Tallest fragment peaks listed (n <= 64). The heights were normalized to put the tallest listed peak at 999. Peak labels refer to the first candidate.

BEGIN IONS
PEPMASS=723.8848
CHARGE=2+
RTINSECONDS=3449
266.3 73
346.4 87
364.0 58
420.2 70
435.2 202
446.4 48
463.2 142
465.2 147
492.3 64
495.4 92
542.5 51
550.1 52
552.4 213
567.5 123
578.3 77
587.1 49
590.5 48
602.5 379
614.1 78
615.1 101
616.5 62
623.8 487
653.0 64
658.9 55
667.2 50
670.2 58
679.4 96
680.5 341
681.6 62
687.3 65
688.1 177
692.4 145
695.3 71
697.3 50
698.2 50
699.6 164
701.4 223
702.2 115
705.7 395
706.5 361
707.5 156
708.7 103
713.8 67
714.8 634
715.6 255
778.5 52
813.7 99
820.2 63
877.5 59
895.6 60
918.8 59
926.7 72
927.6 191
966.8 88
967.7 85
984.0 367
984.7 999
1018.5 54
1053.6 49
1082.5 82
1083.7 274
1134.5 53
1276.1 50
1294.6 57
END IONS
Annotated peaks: y2 at 266.3, b3-H2O at 346.4, y5 at 495.4, y11++ at 542.5, y6 at 552.4, y12-H2O++ at 615.1, b6-H2O at 616.5, y12++ at 623.8, y7 at 699.6, precursor-H2O++ at 714.8, y8 at 813.7, b8-H2O at 877.5, b8 at 895.6, y9 at 927.6, y10 at 984.7, b10 at 1053.6, y11 at 1083.7, b13 at 1294.6
Putative IDs:
  LSYVGNNFGTGALK[Label:13C(6)] [99%]
Mods: a heavy SILAC label on K14
Mass error: -4.1 ppm
From protein: DNA-directed RNA polymerase I subunit RPA49 (Polr1e, Q8K202)
Position in protein: 82-95
Protein's organism: Mus musculus
Residues whose order the peaks leave open: L1-S2, G11-A12

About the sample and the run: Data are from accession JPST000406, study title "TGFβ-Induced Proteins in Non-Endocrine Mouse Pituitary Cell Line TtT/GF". The sample under study is from Mus musculus. TtT/GF cells SILAC-labelled (light Arg/Lys vs 13C6 Arg/Lys); vehicle (light) mixed with TGFβ or SB431542 (heavy) samples; proteins fractionated into about 24 fractions; LC-MS/MS on LTQ Orbitrap. Recorded for this sample: strain: TtT/GF; material: cultured cells; silac mix: vehicle (light) and TGFβ (heavy); fraction: fraction 22. Digestion was done with trypsin. MS/MS acquired on LTQ Orbitrap. Fragment tolerance: 0.5 m/z.